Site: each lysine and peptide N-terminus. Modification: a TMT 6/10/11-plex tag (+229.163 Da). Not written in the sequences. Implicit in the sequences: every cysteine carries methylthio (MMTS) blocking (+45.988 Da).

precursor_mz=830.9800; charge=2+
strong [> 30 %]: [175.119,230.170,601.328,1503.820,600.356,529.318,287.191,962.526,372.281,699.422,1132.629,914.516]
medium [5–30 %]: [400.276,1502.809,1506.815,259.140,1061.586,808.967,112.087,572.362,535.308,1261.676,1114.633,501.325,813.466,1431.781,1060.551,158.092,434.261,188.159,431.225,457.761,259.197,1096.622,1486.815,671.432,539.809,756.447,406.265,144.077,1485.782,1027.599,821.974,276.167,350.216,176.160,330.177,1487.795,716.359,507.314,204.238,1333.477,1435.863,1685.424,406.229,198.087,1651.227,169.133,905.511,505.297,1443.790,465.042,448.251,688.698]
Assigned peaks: 175.12: y1, 276.17: y2, 448.25: y4, 905.51: y9, 962.53: y10, 1061.59: y11, 1132.63: y12, 1261.68: y13, 287.19: b1, 400.28: b2, 529.32: b3, 600.36: b4, 699.42: b5, 756.45: b6, 813.47: b7, 914.52: b8, 1027.60: b9, 1114.63: b10, 158.09: y1-NH3, 259.14: y2-NH3, 330.18: y3-NH3, 431.23: y4-NH3, 1096.62: b10-H2O, 259.20: a1, 372.28: a2, 501.33: a3, 572.36: a4, 671.43: a5, 821.97: precursor-H2O 2+, 112.09: immonium R-NH3, 230.17: cleaved tag
Peptide matches:
#1 GIEAVGGTLSVTATR (0.99)
Mods: only the fixed ones | Mass error: +5.8 ppm | Share of listed intensity explained: 65% | Bonds covered: 13 of 14 | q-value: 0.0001

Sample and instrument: Sample origin: Oryctolagus cuniculus. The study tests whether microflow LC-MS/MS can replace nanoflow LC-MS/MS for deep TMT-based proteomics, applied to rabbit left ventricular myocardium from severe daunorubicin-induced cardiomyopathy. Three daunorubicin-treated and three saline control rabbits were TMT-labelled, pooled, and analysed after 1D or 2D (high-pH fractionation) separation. LV myocardium lysed in SDC/urea, TCEP/MMTS, acetone precipitation, Lys-C/trypsin digestion, TMT 10-plex labelling and pooling, high-pH reversed-phase fractionation, microflow (HALO C18, 1 mm) or nanoflow LC on Q Exactive Plus, positive mode MS2. Recorded for this sample: strain: New Zealand White; material: left ventricular myocardium; tmt channels: daunorubicin-treated and saline control, 3 animals each. Digest: trypsin. Method used for fragmentation: HCD.